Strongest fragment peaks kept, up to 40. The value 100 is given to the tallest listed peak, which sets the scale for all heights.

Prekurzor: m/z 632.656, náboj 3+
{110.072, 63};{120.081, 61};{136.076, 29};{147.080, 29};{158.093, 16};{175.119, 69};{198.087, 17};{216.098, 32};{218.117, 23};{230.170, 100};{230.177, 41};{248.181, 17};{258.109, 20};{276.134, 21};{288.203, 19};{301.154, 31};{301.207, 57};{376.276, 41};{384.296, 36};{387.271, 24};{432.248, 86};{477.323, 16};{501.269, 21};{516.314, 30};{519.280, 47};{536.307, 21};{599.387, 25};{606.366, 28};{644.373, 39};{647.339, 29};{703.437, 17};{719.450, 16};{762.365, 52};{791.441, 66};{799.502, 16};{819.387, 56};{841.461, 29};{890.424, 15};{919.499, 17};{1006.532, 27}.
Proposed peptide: (tmt)-AMSQDGASQFQEVIR (99%)
PTMs: a TMT 6/10/11-plex tag on the N-terminus | Elemental formula: C77[13C]4H131N22[15N]O27S | Monoisotopic mass: 1894.9410 Da | Bonds covered: 14 of 14 | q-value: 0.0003 | Neutral mass: 1894.946 Da | Stretches of unproven order: none
Labelled peaks:
mz,ion
120.081,imm(F)
158.093,y1-17
175.119,y1
198.087,SQ-18 internal
216.098,SQ internal
230.170,intact tag
258.109,QE internal
276.134,QF internal
288.203,y2
301.207,b1
387.271,y3
432.248,b2
501.269,b3-18
516.314,y4
519.280,b3
644.373,y5
647.339,b4
762.365,b5
791.441,y6
819.387,b6
890.424,b7
919.499,y7
1006.532,y8

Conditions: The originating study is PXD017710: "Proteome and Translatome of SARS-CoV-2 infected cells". The specimen is from Homo sapiens. Peptides were generated by digestion with trypsin. The measurements used Q Exactive HF as the mass spectrometer and HCD for fragmentation.